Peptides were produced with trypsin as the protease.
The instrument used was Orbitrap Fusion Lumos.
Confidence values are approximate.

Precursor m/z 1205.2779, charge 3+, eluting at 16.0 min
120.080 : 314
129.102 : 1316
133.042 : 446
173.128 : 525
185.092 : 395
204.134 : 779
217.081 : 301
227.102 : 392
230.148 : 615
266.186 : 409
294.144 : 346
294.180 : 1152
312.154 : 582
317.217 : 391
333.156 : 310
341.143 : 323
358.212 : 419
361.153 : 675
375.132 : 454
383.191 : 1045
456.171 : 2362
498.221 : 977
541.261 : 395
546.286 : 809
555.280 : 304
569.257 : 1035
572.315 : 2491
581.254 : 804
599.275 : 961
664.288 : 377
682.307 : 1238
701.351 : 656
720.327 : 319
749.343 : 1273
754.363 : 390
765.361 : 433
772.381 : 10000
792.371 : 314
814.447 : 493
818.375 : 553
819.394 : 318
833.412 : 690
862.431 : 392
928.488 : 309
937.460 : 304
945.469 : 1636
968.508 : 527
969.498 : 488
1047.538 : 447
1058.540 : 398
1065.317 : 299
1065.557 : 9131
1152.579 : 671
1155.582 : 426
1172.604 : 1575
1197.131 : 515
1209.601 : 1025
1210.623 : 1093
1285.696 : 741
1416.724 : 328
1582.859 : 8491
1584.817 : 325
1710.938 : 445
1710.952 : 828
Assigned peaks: F immonium (120.080); y1-H2O (129.102); C(cam) immonium (133.042); a2 (173.128); y2 (204.134); internal-PPV (294.180); y3 (317.217); a3 (333.156); internal-PEN (341.143); internal-PLF (358.212); b3 (361.153); internal-C[Carbamidomethyl]VD (375.132); internal-PEND (456.171); y5 (546.286); internal-PENDI (569.257); y7-H2O (754.363); y7 (772.381); y17-H2O(2+) (862.431); y9 (968.508); y10-H2O (1047.538); y10 (1065.557); y11 (1152.579); b10 (1155.582); y12 (1209.601)
Hits: {"SIC[Carbamidomethyl]VDQNKPLFITAGLDSFGQIGSPPVPENDIGK": 0.90}
Theoretical neutral mass: 3612.8134 Da
Precursor mass error: -0.4 ppm
Share of listed intensity explained: 50%
Bonds covered: 10 of 33
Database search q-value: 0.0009
Residues the ladder does not order: S1-C3, V4-L10, F11-I22, P26-V27, P28-E29, N30-D31, G33-K34